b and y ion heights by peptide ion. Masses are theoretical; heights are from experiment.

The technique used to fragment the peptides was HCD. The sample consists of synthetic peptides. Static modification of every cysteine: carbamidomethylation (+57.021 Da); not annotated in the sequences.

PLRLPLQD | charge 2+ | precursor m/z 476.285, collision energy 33
134.045; 12 (y1)
211.144; 12 (b2)
240.668; 17 (b4++)
262.103; 13 (y2)
289.195; 46 (b5++)
345.737; 17 (b6++)
367.245; 23 (b3)
409.766; 11 (b7++)
472.240; 6 (y4)
480.329; 49 (b4)
577.382; 7 (b5)
585.324; 3 (y5)
690.466; 100 (b6)
741.425; 15 (y6)
818.525; 3 (b7)
854.509; 15 (y7)

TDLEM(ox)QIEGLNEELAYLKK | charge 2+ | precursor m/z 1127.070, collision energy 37
147.113; 38 (y1)
217.082; 90 (b2)
275.208; 100 (y2)
330.166; 77 (b3)
388.292; 74 (y3)
459.209; 82 (b4)
551.355; 85 (y4)
606.244; 48 (b5)
622.392; 83 (y5)
734.303; 30 (b6)
735.476; 46 (y6)
847.387; 17 (b7)
864.519; 20 (y7)
993.562; 18 (y8)
1107.604; 31 (y9)
1220.688; 15 (y10)
1277.710; 67 (y11)
1406.753; 69 (y12)
1519.837; 25 (y13)

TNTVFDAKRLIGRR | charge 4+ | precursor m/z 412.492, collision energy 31
175.119; 34 (y1)
216.098; 24 (b2)
317.146; 3 (b3)
323.886; 45 (y8+++)
362.228; 10 (y9+++)
385.759; 2 (y6++)
388.242; 3 (y3)
411.251; 96 (y10+++)
444.274; 28 (y11+++)
449.806; 5 (y7++)
477.956; 21 (y12+++)
485.325; 31 (y8++)
501.326; 1 (y4)
515.971; 3 (y13+++)
542.839; 37 (y9++)
616.373; 100 (y10++)
665.907; 16 (y11++)
716.431; 2 (y12++)

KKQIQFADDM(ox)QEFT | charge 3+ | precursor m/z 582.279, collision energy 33
120.066; 100 (y1)
129.102; 32 (b2++)
249.674; 2 (b4++)
257.197; 8 (b2)
267.134; 68 (y2)
313.703; 3 (b5++)
385.256; 8 (b3)
422.756; 3 (b7++)
480.269; 9 (b8++)
498.340; 9 (b4)
537.783; 44 (b9++)
611.300; 18 (b10++)
626.398; 9 (b5)
675.330; 17 (b11++)
739.851; 15 (b12++)
773.467; 5 (b6)
813.385; 1 (b13++)
844.504; 4 (b7)
959.531; 3 (b8)
1074.558; 2 (b9)

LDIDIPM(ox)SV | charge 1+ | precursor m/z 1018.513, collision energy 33
205.118; 2 (y2)
229.118; 17 (b2)
342.202; 7 (b3)
352.154; 12 (y3)
449.206; 100 (y4)
457.229; 26 (b4)
562.291; 2 (y5)
570.313; 2 (b5)

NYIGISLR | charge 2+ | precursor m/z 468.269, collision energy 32
175.119; 11 (y1)
278.114; 21 (b2)
288.203; 2 (y2)
375.235; 11 (y3)
391.198; 10 (b3)
488.319; 9 (y4)
545.341; 100 (y5)
658.425; 83 (y6)
821.488; 3 (y7)

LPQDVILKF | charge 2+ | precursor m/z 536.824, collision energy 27
166.086; 7 (y1)
211.144; 5 (b2)
294.181; 13 (y2)
339.203; 1 (b3)
407.265; 5 (y3)
431.755; 3 (y7++)
454.230; 3 (b4)
480.282; 100 (y8++)
520.349; 3 (y4)
553.298; 12 (b5)
619.418; 3 (y5)
666.382; 21 (b6)
734.445; 7 (y6)
779.466; 11 (b7)
862.503; 13 (y7)
907.561; 2 (b8)
959.556; 10 (y8)

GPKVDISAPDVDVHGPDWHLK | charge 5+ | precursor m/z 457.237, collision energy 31
147.113; 30 (y1)
155.081; 11 (b2)
199.132; 1 (y3++)
249.140; 7 (b5++)
260.197; 32 (y2)
283.176; 24 (b3)
292.171; 17 (y4++)
330.503; 8 (y8+++)
349.198; 6 (b7++)
363.526; 13 (y9+++)
382.245; 17 (b4)
397.256; 24 (y3)
398.211; 16 (y6++)
426.722; 24 (y7++)
434.891; 2 (y11+++)
495.251; 49 (y8++)
497.272; 100 (b5)
505.584; 68 (y13+++)
529.263; 3 (y14+++)
544.785; 31 (y9++)
583.335; 36 (y4)
602.299; 27 (y10++)
610.356; 50 (b6)
651.833; 24 (y11++)
697.388; 32 (b7)
709.347; 45 (y12++)
757.873; 10 (y13++)
768.425; 10 (b8)
795.415; 23 (y6)
852.436; 66 (y7)
989.495; 17 (y8)
1203.591; 3 (y10)

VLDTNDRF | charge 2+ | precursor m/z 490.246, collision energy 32
213.160; 10 (b2)
322.187; 13 (y2)
328.187; 2 (b3)
437.214; 2 (y3)
551.257; 7 (y4)
652.305; 37 (y5)
767.332; 100 (y6)
880.416; 31 (y7)

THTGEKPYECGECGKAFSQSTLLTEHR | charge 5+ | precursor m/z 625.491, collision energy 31
175.119; 14 (y1)
239.114; 51 (b2)
271.638; 10 (y4++)
312.178; 28 (y2)
328.180; 13 (y5++)
340.162; 8 (b3)
384.722; 6 (y6++)
435.246; 4 (y7++)
441.220; 22 (y3)
478.762; 1 (y8++)
522.243; 3 (b9++)
526.226; 5 (b5)
542.268; 100 (y4)
586.307; 1 (y10++)
602.259; 9 (b10++)
630.769; 4 (b11++)
651.614; 4 (b17+++)
654.321; 5 (b6)
655.352; 86 (y5)
659.841; 1 (y11++)
680.624; 9 (b18+++)
694.323; 1 (y18+++)
695.291; 7 (b12++)
723.311; 7 (b19+++)
737.337; 1 (y19+++)
752.321; 4 (b20+++)
768.436; 29 (y6)
775.306; 5 (b13++)
803.817; 4 (b14++)
824.042; 2 (y21+++)
867.864; 3 (b15++)
869.484; 10 (y7)
903.383; 2 (b16++)
956.516; 6 (y8)
976.917; 3 (b17++)
1020.433; 2 (b18++)
1178.502; 3 (b21++)

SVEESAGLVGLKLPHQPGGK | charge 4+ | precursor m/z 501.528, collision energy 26
131.081; 2 (y3++)
187.108; 44 (b2)
316.150; 5 (b3)
358.208; 23 (y4)
360.693; 6 (y7++)
410.915; 8 (y12+++)
417.235; 2 (y8++)
445.193; 2 (b4)
448.610; 2 (y13+++)
467.617; 13 (y14+++)
481.283; 6 (y9++)
486.267; 3 (y5)
491.296; 11 (y15+++)
520.307; 20 (y16+++)
537.825; 5 (y10++)
563.321; 6 (y17+++)
566.335; 57 (y11++)
600.660; 100 (b18+++)
606.335; 12 (y18+++)
615.870; 58 (y12++)
623.326; 3 (y6)
660.284; 3 (b7)
672.411; 11 (y13++)
700.922; 49 (y14++)
720.379; 24 (y7)
736.441; 15 (y15++)
773.368; 2 (b8)
779.957; 45 (y16++)
833.463; 8 (y8)
844.478; 4 (y17++)
961.558; 2 (y9)
1131.663; 2 (y11)